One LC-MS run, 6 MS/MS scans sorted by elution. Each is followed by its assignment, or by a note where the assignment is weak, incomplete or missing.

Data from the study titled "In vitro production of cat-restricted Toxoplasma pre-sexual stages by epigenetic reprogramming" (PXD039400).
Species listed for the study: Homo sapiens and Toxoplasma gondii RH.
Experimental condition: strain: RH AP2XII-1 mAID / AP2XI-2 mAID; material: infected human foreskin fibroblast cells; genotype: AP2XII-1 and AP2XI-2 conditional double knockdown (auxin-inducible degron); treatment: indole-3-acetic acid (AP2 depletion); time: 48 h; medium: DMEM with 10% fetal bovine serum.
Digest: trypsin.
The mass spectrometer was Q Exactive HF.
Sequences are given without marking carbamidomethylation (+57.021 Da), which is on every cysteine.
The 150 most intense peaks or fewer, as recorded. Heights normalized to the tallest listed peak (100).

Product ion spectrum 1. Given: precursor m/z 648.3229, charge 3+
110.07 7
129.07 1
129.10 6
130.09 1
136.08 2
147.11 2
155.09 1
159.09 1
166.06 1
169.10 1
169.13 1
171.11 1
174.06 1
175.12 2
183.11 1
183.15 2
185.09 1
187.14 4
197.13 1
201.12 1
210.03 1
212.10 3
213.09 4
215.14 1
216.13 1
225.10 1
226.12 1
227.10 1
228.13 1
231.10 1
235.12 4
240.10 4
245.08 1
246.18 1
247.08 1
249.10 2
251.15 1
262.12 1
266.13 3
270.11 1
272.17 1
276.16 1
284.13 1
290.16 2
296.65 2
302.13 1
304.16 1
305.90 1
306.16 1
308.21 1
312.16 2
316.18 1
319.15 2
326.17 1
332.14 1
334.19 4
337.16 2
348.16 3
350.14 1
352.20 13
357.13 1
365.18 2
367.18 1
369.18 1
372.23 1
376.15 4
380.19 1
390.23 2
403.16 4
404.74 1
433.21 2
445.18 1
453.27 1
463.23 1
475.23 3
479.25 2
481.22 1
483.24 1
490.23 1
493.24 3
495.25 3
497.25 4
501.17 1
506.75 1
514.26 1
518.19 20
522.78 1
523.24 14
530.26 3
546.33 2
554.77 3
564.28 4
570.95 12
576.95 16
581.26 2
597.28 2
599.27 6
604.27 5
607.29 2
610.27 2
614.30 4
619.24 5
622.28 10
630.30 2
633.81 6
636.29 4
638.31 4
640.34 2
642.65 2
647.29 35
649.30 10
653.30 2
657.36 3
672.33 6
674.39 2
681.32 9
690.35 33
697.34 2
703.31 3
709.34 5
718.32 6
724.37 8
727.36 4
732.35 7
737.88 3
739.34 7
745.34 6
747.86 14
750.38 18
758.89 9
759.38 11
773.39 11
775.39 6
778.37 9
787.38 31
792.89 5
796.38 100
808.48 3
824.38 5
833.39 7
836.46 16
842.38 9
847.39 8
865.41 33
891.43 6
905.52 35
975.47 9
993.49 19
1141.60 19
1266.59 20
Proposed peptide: TLHPDLGTDKDKEQW(diox)K (confidence 90%)
Ions assigned:
y_13++	796.38
y_6+	865.41
y_11++	690.35
y_13-H2O++	787.38
y_10+	1266.59
y_7+	993.49
y_5+	750.38
y_14+++	576.95
y_12++	747.86
b_3+	352.20
y_4+	622.28
y_6-H2O+	847.39
H immonium	110.07
y_12-NH3++	739.34
y_1-H2O+	129.10
y_10++	633.81
int(PDLGTD)	599.27
y_4-H2O+	604.27
b_3-H2O+	334.19
int(HP)	235.12
int(PD)	213.09
a_2+	187.14
y_7++	497.25
b_5+	564.28
y_3-H2O+	475.23
y_8++	554.77
y_2-NH3+	348.16
y_3+	493.24
y_6++	433.21
y_2+	365.18
y_1+	147.11
p-NH3+++	642.65
y_1-NH3+	130.09
int(KDK)	372.23
int(PDL)	326.17
int(LHPD)	463.23
int(LH)	251.15
int(PD-CO)	185.09
int(LG)	171.11
b_2-H2O+	197.13
W immonium	159.09
y_5-NH3++	367.18
int(HPD)	350.14
b_2+	215.14

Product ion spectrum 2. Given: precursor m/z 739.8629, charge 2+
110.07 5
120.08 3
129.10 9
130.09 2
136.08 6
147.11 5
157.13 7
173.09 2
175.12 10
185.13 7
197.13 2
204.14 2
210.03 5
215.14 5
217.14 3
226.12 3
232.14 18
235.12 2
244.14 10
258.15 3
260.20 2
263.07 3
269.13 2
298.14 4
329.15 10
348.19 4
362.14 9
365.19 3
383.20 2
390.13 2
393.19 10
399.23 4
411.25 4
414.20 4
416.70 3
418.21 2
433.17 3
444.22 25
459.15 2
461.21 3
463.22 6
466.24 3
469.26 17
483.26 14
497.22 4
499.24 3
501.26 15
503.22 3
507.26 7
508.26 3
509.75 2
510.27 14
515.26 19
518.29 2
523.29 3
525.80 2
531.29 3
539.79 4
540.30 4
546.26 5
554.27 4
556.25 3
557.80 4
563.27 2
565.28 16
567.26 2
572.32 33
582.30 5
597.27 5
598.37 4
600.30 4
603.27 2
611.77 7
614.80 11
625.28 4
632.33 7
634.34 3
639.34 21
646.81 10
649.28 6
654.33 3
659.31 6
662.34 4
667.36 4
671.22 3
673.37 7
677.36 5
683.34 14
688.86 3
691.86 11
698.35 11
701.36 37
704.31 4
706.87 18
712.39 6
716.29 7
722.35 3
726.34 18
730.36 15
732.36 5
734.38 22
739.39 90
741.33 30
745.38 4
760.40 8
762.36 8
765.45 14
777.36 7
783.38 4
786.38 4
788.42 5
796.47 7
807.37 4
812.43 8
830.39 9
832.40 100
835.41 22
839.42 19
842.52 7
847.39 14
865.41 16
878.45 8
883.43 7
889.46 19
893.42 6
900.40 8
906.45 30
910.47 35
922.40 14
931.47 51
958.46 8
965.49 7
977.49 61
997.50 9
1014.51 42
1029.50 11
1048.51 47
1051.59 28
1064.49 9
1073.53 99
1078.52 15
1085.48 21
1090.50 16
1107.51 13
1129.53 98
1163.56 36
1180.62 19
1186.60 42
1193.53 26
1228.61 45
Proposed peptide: AIVDM(ox)VMEKPDGR via the M+2 peak (confidence 90%)
Ions assigned:
y_7+	832.40
y_10-CH4SO+	1129.53
y_8+	931.47
y_11-CH4SO+	1228.61
y_9-CH4SO+	1014.51
y_6+	701.36
y_5+	572.32
y_10+	1193.53
y_4+	444.22
y_2+	232.14
p-NH3++	730.36
y_9+	1078.52
y_6-H2O+	683.34
y_11-CH4SO++	614.80
y_11++	646.81
y_1+	175.12
int(VDM(ox))	362.14
b_2+	185.13
a_2+	157.13
b_5+	546.26
y_10++	597.27
b_4+	399.23
y_8++	466.24
int(VDM(ox)V)	461.21
y_7++	416.70

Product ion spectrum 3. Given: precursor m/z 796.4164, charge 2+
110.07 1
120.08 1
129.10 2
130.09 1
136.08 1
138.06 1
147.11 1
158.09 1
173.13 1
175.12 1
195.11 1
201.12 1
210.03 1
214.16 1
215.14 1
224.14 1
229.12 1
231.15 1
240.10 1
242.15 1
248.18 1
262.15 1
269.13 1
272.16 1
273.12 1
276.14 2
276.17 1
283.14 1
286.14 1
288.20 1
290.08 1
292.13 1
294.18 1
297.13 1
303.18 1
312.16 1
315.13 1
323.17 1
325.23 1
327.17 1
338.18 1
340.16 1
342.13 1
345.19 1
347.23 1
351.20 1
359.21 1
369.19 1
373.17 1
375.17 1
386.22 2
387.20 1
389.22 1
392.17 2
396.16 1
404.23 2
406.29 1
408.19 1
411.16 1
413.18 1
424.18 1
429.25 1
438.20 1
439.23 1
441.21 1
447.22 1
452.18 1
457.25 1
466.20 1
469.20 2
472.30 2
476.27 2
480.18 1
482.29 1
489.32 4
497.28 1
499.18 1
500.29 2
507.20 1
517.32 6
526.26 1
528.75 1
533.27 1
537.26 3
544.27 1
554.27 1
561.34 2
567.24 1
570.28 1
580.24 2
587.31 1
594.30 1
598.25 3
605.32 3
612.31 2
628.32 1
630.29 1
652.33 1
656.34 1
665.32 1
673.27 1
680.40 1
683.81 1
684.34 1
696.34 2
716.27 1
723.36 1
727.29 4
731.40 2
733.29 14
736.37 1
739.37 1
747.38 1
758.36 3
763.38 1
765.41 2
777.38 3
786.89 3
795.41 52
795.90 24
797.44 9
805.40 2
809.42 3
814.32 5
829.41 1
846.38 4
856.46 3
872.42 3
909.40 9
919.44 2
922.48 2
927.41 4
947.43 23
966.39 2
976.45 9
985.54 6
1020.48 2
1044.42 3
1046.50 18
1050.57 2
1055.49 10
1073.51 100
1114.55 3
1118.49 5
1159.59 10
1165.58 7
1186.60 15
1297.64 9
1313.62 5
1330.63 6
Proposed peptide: KFQLPGNAEEESIK via the M+2 peak (confidence 99%)
Ions assigned:
y_10+	1073.51
p++	795.41
y_11+	1186.60
y_10-H2O+	1055.49
y_12-NH3+	1297.64
y_9+	976.45
b_4+	517.32
b_12+	1330.63
b_12-NH3+	1313.62
a_4+	489.32
y_5+	605.32
y_10++	537.26
b_10+	1114.55
b_8+	856.46
int(PGNAEE)	598.25
b_3+	404.23
b_3-H2O+	386.22
int(FQ)	276.14
y_4+	476.27
y_8+	919.44
b_4-NH3+	500.29
y_1-H2O+	129.10
y_7+	805.40
int(FQL)	389.22
int(QL)	242.15
y_1+	147.11
y_3+	347.23
b_2+	276.17
int(PGN)	269.13
int(PGNA)	340.16
int(QL-CO)	214.16
F immonium	120.08
int(SI)	201.12
int(SI-CO)	173.13
y_5-H2O+	587.31
y_1-NH3+	130.09
y_10-NH3++	528.75
int(NAE)	315.13
a_2+	248.18

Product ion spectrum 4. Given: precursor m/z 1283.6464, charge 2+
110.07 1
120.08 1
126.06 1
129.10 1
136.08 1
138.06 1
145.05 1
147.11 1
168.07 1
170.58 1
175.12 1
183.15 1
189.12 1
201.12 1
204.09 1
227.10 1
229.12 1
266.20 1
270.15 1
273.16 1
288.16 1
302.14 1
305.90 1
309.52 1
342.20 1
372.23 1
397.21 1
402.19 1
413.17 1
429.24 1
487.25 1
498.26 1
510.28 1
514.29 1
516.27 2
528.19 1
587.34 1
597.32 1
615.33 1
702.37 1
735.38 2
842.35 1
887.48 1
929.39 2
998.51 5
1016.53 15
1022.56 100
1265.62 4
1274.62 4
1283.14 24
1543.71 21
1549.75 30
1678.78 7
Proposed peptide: SSLLDVSGKEPADEDPRAPSPEVAV via the M+1 peak (confidence 60%)
Ions assigned:
y_10+	1022.56
y_15+	1549.75
p++	1283.14
b_15+	1543.71
b_10+	1016.53
y_16+	1678.78
b_10-H2O+	998.51
p-NH3++	1274.62
b_5+	516.27
b_6+	615.33
b_9+	887.48
b_5-H2O+	498.26
b_3-H2O+	270.15
b_7+	702.37
int(LLD)	342.20
int(PADED)	528.19
b_6-H2O+	597.32
a_6+	587.34
y_5+	514.29
b_3+	288.16
int(PEVA)	397.21
int(SGK)	273.16
int(EPAD)	413.17
int(SLLD)	429.24
int(EP)	227.10
int(LD)	229.12
y_2+	189.12
int(SL)	201.12

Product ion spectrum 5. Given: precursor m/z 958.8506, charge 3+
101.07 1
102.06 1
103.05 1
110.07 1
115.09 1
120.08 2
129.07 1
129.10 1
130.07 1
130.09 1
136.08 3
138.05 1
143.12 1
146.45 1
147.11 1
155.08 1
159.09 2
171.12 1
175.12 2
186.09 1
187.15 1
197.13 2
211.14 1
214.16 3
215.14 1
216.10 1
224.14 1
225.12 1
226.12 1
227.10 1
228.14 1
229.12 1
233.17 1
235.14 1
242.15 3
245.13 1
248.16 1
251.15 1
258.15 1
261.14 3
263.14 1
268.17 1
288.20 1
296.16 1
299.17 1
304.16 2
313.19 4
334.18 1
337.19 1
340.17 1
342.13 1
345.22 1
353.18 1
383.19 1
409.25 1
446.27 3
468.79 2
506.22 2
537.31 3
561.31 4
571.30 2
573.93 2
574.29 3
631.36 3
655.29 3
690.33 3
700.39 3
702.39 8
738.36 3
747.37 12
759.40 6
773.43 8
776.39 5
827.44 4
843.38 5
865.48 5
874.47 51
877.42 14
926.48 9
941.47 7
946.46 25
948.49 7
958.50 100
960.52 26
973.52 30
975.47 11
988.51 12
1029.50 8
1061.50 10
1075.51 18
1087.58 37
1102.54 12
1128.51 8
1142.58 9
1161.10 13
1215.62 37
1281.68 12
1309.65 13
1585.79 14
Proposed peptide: QLALQVEQLHQQ(deam)LEQNVTAANASLAR (confidence 30%); or QLALQVEQLHQ(deam)QLEQNVTAANASLAR (confidence 25%); or QLALQVEQLHQQLEQ(deam)NVTAANASLAR (confidence 20%); or QLALQVEQLHQQLEQNVTAANASLAR via the M+1 peak (confidence 5%)
The extra dalton could be deamidation or an isotope peak.
Ions assigned under the best match:
y_9+	874.47
y_11+	1087.58
y_12+	1215.62
y_21++	1161.10
y_20-H2O++	1102.54
y_23++	1281.68
y_17++	926.48
y_7+	702.39
y_8+	773.43
b_3+	313.19
b_5-NH3+	537.31
b_2+	242.15
y_6+	631.36
a_2+	214.16
y_4+	446.27
y_1+	175.12
b_4-NH3+	409.25
b_3-NH3+	296.16
H immonium	110.07
b_2-NH3+	225.12
int(QV)	228.14
int(LH)	251.15
b_2-H2O+	224.14
int(AN)	186.09
a_1+	101.07
int(VE)	229.12
E immonium	102.06

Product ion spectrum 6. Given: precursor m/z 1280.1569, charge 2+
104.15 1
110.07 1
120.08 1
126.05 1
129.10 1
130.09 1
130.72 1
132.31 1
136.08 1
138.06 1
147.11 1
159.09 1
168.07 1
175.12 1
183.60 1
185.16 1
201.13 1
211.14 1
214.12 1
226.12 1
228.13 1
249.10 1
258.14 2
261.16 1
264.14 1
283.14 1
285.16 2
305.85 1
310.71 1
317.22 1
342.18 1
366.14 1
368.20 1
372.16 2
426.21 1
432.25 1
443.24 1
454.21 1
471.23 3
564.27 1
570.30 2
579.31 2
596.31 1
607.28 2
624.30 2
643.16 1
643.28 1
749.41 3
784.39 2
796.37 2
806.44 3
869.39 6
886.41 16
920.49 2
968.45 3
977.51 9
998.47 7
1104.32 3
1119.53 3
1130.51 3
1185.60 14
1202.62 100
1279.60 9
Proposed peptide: VNAWVEDTTGGLIPQGNGGIFDIGK via the M+1 peak (confidence 90%)
Ions assigned:
y_12+	1202.62
y_12-NH3+	1185.60
y_10+	977.51
b_9-H2O+	998.47
y_7+	749.41
b_4+	471.23
b_11+	1130.51
y_8+	806.44
b_3+	285.16
y_9+	920.49
b_5+	570.30
int(NAW)	372.16
y_5+	579.31
b_7-H2O+	796.37
a_4+	443.24
b_4-NH3+	454.21
y_4+	432.25
b_2+	214.12
int(PQ)	226.12
y_3+	317.22
int(NGGI)	342.18
int(PQG)	283.14
W immonium	159.09
int(GGL)	228.13
y_1-H2O+	129.10
int(IP)	211.14
F immonium	120.08
y_1+	147.11
y_1-NH3+	130.09